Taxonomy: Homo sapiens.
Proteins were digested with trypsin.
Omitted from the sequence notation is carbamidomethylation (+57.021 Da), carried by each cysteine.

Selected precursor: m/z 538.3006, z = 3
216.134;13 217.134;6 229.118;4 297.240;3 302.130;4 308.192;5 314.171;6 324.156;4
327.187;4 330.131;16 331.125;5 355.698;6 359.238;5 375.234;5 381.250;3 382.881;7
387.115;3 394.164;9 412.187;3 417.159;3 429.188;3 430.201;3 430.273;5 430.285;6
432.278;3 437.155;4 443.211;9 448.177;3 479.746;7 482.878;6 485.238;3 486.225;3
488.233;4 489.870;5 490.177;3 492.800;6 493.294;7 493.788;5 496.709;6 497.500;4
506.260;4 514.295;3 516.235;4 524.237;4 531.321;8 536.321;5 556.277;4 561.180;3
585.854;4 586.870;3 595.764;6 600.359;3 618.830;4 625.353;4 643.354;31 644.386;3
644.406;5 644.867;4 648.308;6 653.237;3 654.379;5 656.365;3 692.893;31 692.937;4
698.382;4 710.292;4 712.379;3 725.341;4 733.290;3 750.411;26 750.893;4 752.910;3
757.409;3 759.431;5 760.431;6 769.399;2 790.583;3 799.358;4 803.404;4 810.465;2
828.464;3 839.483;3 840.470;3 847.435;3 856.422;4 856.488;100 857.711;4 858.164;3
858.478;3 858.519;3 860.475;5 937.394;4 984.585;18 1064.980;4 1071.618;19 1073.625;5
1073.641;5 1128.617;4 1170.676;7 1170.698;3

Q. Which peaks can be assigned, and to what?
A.
359.238	y3 +ALR
430.273	y4 +A
531.321	y5 +T
644.406	y6 +L
759.431	y7 +D
856.488	y8 +P
984.585	y9 +K
492.800	y9++
1071.618	y10 +S
536.321	y10++
1170.676	y11 +V
585.854	y11++
643.354	y12++ +D
692.893	y13++ +V
750.411	y14++ +D
229.118	b2 +ID
443.211	b4 +VD
757.409	b7 +VSK
514.295	y5-NH3
618.830	b12-H2O++
216.134	internal SK
314.171	internal VDV
330.131	internal DVD

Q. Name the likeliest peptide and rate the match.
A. IDVDVSKPDLTAALR
Estimated confidence: 99%

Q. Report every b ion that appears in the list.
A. b2, b4 and b7.

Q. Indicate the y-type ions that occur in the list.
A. y3, y4, y5, y6, y7, y8, y9, y10, y11, y12, y13 and y14.